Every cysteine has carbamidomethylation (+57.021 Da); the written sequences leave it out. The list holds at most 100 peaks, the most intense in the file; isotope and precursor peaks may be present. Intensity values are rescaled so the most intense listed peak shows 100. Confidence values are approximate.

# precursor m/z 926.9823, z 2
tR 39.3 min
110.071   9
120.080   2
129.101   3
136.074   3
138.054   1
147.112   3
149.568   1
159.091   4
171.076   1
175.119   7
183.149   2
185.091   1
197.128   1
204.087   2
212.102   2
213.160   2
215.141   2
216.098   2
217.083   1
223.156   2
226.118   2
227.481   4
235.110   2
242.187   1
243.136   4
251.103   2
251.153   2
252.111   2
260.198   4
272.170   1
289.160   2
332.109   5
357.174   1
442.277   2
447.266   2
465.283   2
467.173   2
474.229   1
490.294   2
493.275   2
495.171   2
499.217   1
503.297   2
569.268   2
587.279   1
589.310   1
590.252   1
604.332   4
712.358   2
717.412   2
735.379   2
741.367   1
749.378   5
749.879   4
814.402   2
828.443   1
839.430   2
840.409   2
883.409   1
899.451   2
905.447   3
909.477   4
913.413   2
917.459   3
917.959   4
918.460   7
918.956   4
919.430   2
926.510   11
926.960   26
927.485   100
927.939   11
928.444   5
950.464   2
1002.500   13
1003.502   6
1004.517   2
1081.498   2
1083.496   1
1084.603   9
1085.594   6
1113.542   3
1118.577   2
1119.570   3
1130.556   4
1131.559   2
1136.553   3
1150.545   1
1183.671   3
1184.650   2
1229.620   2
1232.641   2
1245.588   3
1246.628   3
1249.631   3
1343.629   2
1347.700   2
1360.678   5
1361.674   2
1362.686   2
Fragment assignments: 110.071 (imm(H)) | 918.460 (precursor-NH3++) | 749.378 (y_12++) | 1360.678 (y_11+) | 917.959 (precursor-H2O++) | 243.136 (b_2+) | 749.879 (y_12++ 13C) | 918.956 (precursor-NH3++ 13C) | 260.198 (y_2+) | 604.332 (y_5+) | 159.091 (imm(W)) | 1246.628 (y_10+) | 129.101 (y_1-H2O+) | 147.112 (y_1+) | 1136.553 (b_9+) | 1249.631 (b_10+) | 1361.674 (y_11+ 13C) | 950.464 (b_8+) | 465.283 (a_4+) | 493.275 (b_4+) | 215.141 (a_2+) | 1229.620 (y_10-NH3+) | 1118.577 (y_9+) | 1362.686 (y_11+ 13C2) | 717.412 (y_6+) | 735.379 (b_6+) | 490.294 (y_4+) | 589.310 (b_5-H2O+) | 242.187 (y_2-H2O+)
Call: ELLHNQNTWLNTELK
Conf.: confident, 99%
Formula: C82H129N23O26; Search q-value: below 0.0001; From protein: Nucleoprotein TPR (TPR, A0AAA9T4R9); Protein's organism: Bos taurus; Measured neutral mass: 1851.950 Da; Order taken from the database: E1-L2, N7-T8, T12-E13
Probable co-eluting peptide: TDDYLDQPCLETINR, charge 2, m/z 926.92; its peaks: 175.119 (y_1+) | 217.083 (b_2+) | 289.160 (y_2+) | 332.109 (b_3+) | 495.171 (b_4+) | 905.447 (y_7+) | 1002.500 (y_8+) | 1130.556 (y_9+) | 1245.588 (y_10+)

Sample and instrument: Material from Bos taurus was analysed. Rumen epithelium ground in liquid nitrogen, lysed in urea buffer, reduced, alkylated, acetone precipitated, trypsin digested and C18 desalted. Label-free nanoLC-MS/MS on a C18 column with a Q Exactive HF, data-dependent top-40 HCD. Conditions of this sample: strain: Holstein; material: rumen epithelium. The protease here was trypsin. Data were collected with HCD fragmentation on Q Exactive HF.